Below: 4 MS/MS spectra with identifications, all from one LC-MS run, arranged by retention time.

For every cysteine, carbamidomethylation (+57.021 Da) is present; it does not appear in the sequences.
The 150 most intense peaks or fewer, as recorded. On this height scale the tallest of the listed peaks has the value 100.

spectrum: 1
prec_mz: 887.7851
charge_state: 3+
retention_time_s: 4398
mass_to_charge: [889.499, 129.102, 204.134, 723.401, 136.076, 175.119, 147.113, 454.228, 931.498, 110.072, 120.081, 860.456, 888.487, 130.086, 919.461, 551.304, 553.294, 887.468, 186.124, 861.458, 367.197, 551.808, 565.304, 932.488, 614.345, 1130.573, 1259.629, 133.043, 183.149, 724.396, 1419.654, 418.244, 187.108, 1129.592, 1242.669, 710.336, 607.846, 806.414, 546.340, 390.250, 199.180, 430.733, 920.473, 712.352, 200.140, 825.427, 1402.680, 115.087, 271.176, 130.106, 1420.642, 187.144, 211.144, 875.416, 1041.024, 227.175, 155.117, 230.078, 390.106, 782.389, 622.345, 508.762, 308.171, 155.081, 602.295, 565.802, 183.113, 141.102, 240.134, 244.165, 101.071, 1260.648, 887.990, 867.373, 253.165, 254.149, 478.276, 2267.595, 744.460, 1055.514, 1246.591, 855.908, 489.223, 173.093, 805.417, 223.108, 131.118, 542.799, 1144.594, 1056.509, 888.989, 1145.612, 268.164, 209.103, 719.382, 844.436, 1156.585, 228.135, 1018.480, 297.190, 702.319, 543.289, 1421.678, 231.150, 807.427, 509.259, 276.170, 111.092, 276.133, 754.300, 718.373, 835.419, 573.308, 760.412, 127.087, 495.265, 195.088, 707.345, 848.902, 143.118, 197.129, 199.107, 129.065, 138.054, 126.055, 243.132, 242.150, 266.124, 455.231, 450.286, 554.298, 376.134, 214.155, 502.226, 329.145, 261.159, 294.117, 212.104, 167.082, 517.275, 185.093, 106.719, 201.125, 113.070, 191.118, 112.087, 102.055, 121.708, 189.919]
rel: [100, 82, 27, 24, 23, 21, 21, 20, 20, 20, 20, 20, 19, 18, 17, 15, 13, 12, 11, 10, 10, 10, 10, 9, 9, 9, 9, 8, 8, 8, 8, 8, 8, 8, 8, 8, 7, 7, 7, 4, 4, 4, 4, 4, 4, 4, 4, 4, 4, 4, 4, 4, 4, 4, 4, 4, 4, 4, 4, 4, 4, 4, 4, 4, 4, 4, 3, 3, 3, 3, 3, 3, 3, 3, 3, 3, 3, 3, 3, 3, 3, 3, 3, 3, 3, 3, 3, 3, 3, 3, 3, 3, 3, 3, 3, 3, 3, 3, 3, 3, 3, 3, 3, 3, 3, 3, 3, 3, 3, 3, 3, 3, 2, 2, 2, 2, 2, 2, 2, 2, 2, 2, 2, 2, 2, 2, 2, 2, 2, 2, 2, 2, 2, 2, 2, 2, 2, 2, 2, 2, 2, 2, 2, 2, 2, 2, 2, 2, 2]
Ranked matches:
* KAAFKGDSGGPLLCN(deam)NVAHGIVSYGK - 90%
* KAAFKGDSGGPLLCNN(deam)VAHGIVSYGK - 10%
Modified residues: deamidation on N15 | Monoisotopic mass: 2660.3381 Da | Explained intensity: 56% | Residues whose order the peaks leave open: K1-A2, G6-D7, N16-V17, G20-I21
Marked peaks, assuming the first: 110.072 = imm H; 120.081 = imm F; 127.087 = b3-H2O++; 129.102 = y1-H2O; 130.086 = y1-NH3; 130.106 = y1-H2O M+1; 133.043 = imm C(cam); 136.076 = imm Y; 147.113 = y1; 155.081 = GP internal; 183.113 = b2-NH3; 183.149 = PL-CO internal; 186.124 = y2-H2O; 187.108 = y2-NH3; 195.088 = HG internal; 199.180 = LL-CO internal; 200.140 = b2; 204.134 = y2; 209.103 = AH internal; 211.144 = PL internal; 212.104 = GGP internal; 227.175 = LL internal; 230.078 = N(deam)N internal; 253.165 = b3-H2O; 254.149 = b3-NH3; 266.124 = AHG internal; 268.164 = GPL internal; 271.176 = b3; 276.170 = FK internal; 308.171 = VAH internal; 329.145 = N(deam)NV internal; 367.197 = y3; 390.106 = CN(deam)N internal; 390.250 = a4; 418.244 = b4; 430.733 = y8++; 454.228 = y4; 455.231 = y4 M+1; 508.762 = b11++; 509.259 = b11++ M+1; 546.340 = b5; 553.294 = y5; 554.298 = y5 M+1; 565.304 = b12++; 565.802 = b12++ M+1; 710.336 = y13++; 718.373 = b7; 723.401 = y7; 805.417 = b8; 844.436 = b9-H2O; 860.456 = y8; 861.458 = y8 M+1; 919.461 = b10; 920.473 = b10 M+1; 931.498 = y9; 1129.592 = b12; 1144.594 = y11; 1242.669 = b13; 1259.629 = y12; 1419.654 = y13

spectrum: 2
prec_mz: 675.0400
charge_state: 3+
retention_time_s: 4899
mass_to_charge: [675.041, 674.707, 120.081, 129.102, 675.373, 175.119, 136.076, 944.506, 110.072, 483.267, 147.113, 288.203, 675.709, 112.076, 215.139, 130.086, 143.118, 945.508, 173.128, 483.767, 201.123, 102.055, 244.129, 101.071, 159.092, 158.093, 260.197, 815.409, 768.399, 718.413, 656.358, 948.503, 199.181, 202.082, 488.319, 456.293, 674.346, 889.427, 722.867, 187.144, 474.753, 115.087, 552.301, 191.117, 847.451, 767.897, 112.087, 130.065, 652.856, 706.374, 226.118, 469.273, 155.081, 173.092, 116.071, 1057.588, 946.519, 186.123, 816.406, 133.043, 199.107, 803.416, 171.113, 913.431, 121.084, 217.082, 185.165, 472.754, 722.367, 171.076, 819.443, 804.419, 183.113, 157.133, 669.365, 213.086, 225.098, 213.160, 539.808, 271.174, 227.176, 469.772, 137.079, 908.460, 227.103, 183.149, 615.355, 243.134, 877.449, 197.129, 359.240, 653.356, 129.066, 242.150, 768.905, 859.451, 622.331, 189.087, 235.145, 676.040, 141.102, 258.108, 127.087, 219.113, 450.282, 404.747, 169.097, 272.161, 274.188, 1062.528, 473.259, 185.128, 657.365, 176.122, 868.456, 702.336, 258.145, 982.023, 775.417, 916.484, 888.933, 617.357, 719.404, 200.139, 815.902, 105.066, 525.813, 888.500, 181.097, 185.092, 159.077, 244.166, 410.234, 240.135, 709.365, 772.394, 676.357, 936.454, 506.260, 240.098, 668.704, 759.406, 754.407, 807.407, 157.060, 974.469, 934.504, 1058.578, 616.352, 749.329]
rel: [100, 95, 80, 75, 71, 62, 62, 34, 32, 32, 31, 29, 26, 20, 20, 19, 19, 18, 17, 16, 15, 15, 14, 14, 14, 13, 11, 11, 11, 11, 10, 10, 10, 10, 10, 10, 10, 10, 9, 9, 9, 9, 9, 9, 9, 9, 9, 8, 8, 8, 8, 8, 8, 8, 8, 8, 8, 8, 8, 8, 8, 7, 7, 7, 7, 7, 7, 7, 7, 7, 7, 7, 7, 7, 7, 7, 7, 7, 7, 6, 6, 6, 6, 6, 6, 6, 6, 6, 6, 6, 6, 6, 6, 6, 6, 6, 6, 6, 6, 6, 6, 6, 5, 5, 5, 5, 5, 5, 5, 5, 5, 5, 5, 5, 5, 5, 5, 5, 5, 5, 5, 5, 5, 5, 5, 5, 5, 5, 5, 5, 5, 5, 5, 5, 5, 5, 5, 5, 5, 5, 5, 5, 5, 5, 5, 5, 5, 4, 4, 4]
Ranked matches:
* RRQQPGIELPETELSLR via the M+1 peak - 90%
Modified residues: none | Monoisotopic mass: 2021.1018 Da | Explained intensity: 40% | Residues whose order the peaks leave open: R1-E8, L14-S15
Marked peaks: 101.071 = imm Q; 102.055 = imm E; 112.087 = imm R-NH3; 158.093 = y1-NH3; 175.119 = y1; 176.122 = y1 M+1; 271.174 = y2-NH3; 288.203 = y2; 410.234 = b7-NH3++; 472.754 = y8++; 473.259 = y8++ M+1; 474.753 = b8-NH3++; 483.267 = b8++; 483.767 = b8++ M+1; 488.319 = y4; 539.808 = b9++; 552.301 = b4-NH3; 617.357 = y5; 652.856 = b11++; 653.356 = b11++ M+1; 668.704 = parent-H2O+++; 674.707 = parent+++; 675.041 = parent+++ M+1; 675.373 = parent+++ M+2; 675.709 = parent+++ M+3; 706.374 = b6-NH3; 718.413 = y6; 767.897 = b13++; 768.399 = b13++ M+1; 768.905 = b13++ M+2; 847.451 = y7; 859.451 = b15-NH3++; 944.506 = y8; 945.508 = y8 M+1; 946.519 = y8 M+2; 948.503 = b8-NH3; 1057.588 = y9

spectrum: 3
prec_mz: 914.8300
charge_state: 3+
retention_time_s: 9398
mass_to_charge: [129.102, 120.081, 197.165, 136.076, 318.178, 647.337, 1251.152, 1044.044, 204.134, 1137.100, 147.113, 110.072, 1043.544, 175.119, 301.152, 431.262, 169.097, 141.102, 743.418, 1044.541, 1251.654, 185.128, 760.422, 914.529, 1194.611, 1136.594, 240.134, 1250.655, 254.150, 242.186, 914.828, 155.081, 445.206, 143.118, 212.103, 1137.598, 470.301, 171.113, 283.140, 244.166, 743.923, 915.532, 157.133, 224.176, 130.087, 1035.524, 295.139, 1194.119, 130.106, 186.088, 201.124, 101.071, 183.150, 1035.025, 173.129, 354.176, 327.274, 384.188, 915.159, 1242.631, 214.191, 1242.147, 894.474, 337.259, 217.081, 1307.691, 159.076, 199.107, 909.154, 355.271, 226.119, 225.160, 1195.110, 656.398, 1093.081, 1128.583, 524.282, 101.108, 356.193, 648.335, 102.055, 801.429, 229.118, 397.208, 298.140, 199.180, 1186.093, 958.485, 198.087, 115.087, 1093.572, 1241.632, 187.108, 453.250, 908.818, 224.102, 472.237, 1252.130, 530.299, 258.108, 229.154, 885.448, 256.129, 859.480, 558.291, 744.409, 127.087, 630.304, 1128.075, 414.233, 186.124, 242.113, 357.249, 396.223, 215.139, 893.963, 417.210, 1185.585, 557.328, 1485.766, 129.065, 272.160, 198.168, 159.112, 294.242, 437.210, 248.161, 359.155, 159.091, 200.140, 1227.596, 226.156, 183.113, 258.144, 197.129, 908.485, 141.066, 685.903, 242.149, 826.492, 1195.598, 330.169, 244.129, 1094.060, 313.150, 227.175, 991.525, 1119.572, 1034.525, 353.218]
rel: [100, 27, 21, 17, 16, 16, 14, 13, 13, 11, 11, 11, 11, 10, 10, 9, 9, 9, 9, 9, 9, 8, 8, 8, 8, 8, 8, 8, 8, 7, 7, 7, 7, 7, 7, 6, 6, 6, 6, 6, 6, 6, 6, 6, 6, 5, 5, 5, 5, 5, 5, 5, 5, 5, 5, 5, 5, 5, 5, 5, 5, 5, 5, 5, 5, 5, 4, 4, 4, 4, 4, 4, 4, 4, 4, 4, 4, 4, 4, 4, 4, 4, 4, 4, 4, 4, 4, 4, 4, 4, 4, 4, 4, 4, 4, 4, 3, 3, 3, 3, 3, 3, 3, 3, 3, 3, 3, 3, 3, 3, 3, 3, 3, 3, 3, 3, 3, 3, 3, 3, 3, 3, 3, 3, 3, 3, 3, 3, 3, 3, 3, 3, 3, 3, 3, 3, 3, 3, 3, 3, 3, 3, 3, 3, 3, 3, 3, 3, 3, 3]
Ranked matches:
* KILDSVGIEADDDRLNKVISELNGK via the M+1 peak - 90%
Modified residues: none | Monoisotopic mass: 2740.4607 Da | Explained intensity: 51% | Residues whose order the peaks leave open: K1-I2, G7-I8, A10-D12, R14-K17, S20-E21
Marked peaks: 101.108 = a1; 102.055 = imm E; 129.102 = y1-H2O; 130.087 = y1-NH3; 130.106 = y1-H2O M+1; 147.113 = y1; 186.124 = y2-H2O; 187.108 = y2-NH3; 204.134 = y2; 214.191 = a2; 224.176 = b2-H2O; 225.160 = b2-NH3; 226.119 = SVG-H2O internal; 242.186 = b2; 244.129 = SVG internal; 301.152 = y3-NH3; 318.178 = y3; 327.274 = a3; 330.169 = ISE internal; 337.259 = b3-H2O; 355.271 = b3; 359.155 = DSVG internal; 414.233 = y4-NH3; 431.262 = y4; 470.301 = b4; 557.328 = b5; 630.304 = y6-NH3; 647.337 = y6; 648.335 = y6 M+1; 656.398 = b6; 685.903 = y12++; 743.418 = y13++; 743.923 = y13++ M+1; 760.422 = y7; 859.480 = y8; 885.448 = y16-NH3++; 893.963 = y16++; 908.485 = parent-H2O+++; 908.818 = parent-H2O+++ M+1; 909.154 = parent-H2O+++ M+2; 958.485 = y17++; 991.525 = b18++; 1035.025 = y19-NH3++; 1035.524 = y19-NH3++ M+1; 1043.544 = y19++; 1044.044 = y19++ M+1; 1044.541 = y19++ M+2; 1093.081 = y20++; 1128.075 = y21-NH3++; 1128.583 = y21-NH3++ M+1; 1136.594 = y21++; 1137.100 = y21++ M+1; 1137.598 = y21++ M+2; 1185.585 = y22-NH3++; 1186.093 = y22-NH3++ M+1; 1194.119 = y22++; 1194.611 = y22++ M+1; 1195.110 = y22++ M+2; 1241.632 = y23-H2O++; 1250.655 = y23++; 1251.152 = y23++ M+1; 1251.654 = y23++ M+2

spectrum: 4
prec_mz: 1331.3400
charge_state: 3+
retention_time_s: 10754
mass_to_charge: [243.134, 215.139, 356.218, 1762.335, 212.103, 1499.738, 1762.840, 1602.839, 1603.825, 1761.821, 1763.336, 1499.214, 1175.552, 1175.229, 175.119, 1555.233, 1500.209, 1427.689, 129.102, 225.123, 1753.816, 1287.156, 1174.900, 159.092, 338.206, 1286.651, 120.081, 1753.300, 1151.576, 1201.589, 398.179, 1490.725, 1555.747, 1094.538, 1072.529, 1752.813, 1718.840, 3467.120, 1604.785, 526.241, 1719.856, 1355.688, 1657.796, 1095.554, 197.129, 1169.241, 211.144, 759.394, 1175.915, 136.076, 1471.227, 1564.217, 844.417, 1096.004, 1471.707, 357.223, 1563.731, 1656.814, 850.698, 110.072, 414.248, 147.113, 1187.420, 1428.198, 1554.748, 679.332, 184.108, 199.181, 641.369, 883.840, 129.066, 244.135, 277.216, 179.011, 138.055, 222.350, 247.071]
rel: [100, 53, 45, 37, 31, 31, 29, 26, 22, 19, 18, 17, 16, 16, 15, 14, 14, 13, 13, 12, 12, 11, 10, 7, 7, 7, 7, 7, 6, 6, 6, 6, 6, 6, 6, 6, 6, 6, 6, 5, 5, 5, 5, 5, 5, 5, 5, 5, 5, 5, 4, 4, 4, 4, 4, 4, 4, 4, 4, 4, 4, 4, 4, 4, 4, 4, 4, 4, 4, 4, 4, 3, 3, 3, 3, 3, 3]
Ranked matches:
* ELLLPNWQGSGSHGLTIAQRDDGVFVQ(deam)EVTQNSPAAR - 85%
* something unlisted - 15%
Modified residues: deamidation on Q27 | Monoisotopic mass: 3990.9824 Da | Explained intensity: 53% | Residues whose order the peaks leave open: E1-L2, L4-N6, W7-Q8, G11-S12, G14-T16, I17-D21, D22-V26, E28-V29, T30-S33, P34-A36
Marked peaks: 110.072 = imm H; 120.081 = imm F; 159.092 = imm W; 175.119 = y1; 184.108 = PN-CO internal; 211.144 = LP internal; 212.103 = PN internal; 215.139 = a2; 225.123 = b2-H2O; 243.134 = b2; 244.135 = b2 M+1; 338.206 = b3-H2O; 356.218 = b3; 357.223 = b3 M+1; 414.248 = y4; 526.241 = PNWQ internal; 844.417 = y8; 1072.529 = y10; 1151.576 = y21++; 1201.589 = y11; 1287.156 = y24++; 1355.688 = y25++; 1427.689 = y27++; 1428.198 = y27++ M+1; 1471.227 = y28++; 1490.725 = y29-H2O++; 1499.738 = y29++; 1554.748 = y30-H2O++; 1555.233 = y30-NH3++; 1555.747 = y30-NH3++ M+1; 1656.814 = y31++; 1718.840 = y16; 1719.856 = y16 M+1

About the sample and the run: The sample was obtained from Homo sapiens. Experimental condition: material: peripheral blood mononuclear cells; treatment: untreated control; extract: nuclear proteins; method: Q Exactive LC-MS/MS. Peptides were produced with trypsin as the protease. Note that fragmentation was by HCD.